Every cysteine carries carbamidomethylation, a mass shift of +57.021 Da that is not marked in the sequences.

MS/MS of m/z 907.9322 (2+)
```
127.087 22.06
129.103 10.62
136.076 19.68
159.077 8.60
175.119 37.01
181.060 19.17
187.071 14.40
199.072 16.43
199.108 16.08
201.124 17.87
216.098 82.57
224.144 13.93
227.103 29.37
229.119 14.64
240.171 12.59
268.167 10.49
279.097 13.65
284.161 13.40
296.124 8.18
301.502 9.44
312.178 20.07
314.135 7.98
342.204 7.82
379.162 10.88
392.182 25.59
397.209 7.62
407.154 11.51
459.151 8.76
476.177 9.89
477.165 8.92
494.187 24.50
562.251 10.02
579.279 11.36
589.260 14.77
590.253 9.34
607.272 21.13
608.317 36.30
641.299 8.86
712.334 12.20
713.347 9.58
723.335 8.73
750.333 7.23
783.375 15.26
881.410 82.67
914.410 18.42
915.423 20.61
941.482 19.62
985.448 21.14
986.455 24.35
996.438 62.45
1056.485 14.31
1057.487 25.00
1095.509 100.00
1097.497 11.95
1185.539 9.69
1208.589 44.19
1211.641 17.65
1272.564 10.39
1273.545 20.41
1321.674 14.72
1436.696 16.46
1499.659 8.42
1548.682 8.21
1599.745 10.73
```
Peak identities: y1+ +R = 175.119, y5+ = 608.317, y6+ +D = 723.335, y8+ +GT = 881.410, y9+ +D = 996.438, y10+ +V = 1095.509, y11+ +I = 1208.589, y12+ +L = 1321.674, y13+ +D = 1436.696, b2+ +SQ = 216.098, b3+ +Y = 379.162, b4+ +D = 494.187, b5+ +L = 607.272, b2-NH3+ = 199.072, b4-H2O+ = 476.177, b4-NH3+ = 477.165, b5-H2O+ = 589.260, a5+ = 579.279, internal GT = 159.077, internal DL-CO = 201.124, internal DL = 229.119, internal YD = 279.097, internal DLI = 342.204, internal YDL = 392.182, internal QYD = 407.154, imm Y = 136.076
Proposed peptide: SQYDLIVDGTDNFATR - high, 99%
PTMs: none
Elemental formula: C78H119N21O29
Monoisotopic mass: 1813.8483 Da
Share of listed intensity explained: 57%
Bond coverage: 10 of 15
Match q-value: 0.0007
Source protein: Adenylyltransferase/sulfurtransferase MoeZ (moeZ, A0ABY6IB72)
Protein positions: 129-144
Taxon: Streptomyces peucetius
Stretches of unproven order: S1-Q2, G9-T10, N12-T15

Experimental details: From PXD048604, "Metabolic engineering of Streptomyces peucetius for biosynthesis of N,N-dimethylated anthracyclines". The sample was obtained from Streptomyces peucetius subsp. caesius. For digestion, trypsin was used. Instrument = Q Exactive HF; fragmentation = HCD.